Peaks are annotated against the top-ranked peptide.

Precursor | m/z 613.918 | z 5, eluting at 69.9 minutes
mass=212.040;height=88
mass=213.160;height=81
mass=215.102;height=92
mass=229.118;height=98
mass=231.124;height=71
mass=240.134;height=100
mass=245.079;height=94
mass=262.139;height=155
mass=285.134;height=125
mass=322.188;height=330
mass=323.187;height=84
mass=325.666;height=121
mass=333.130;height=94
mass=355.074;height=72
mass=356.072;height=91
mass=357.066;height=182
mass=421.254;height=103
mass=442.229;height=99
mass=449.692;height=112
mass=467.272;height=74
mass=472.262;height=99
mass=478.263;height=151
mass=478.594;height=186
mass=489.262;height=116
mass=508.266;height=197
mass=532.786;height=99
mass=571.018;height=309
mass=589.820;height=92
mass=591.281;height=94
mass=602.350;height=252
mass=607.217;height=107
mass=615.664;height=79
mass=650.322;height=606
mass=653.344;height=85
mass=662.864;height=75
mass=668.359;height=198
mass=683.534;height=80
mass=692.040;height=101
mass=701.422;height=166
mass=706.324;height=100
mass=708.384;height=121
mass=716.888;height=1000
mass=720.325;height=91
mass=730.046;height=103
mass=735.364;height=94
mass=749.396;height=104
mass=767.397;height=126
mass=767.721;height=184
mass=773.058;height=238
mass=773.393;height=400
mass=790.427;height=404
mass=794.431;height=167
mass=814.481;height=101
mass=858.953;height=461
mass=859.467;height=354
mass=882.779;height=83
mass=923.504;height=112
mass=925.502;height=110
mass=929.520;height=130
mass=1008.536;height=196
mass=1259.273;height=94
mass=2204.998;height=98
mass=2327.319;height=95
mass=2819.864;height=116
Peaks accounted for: [(508.266, "y3 +WFR"), (532.786, "y8++"), (668.359, "y11++ +GTL"), (716.888, "y12++ +P"), (478.263, "y12+++"), (790.427, "y13++ +F"), (858.953, "y14++ +H"), (615.664, "y15+++ +K"), (730.046, "y18+++ +DVE"), (773.058, "y19+++ +E"), (322.188, "b3 +AHL"), (421.254, "b4 +V"), (650.322, "b6 +ND"), (325.666, "b6++"), (749.396, "b7 +V"), (708.384, "y12-NH3++"), (735.364, "b13-NH3++"), (213.160, "LV internal"), (215.102, "DV internal"), (229.118, "VE internal"), (245.079, "ED internal"), (285.134, "HF internal"), (442.229, "LVND internal"), (478.594, "y12+++ 13C"), (773.393, "y19+++ 13C")]
Rank 1: AHLVNDVEDVEKHFPGTLTAIRDWFR (prob. 0.90)
Modifications: none
Chemical formula: C139H209N39O40
Calculated mass: 3064.5519 Da
Explained intensity: 53%
Cleavages seen: 12 of 25
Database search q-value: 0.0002

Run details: In terms of species, the sample is from Arabidopsis thaliana. Sample details: strain: Col-0; material: seedlings; time: 2 weeks old. Proteolysis: trypsin. Instrument = Q Exactive; fragmentation = HCD.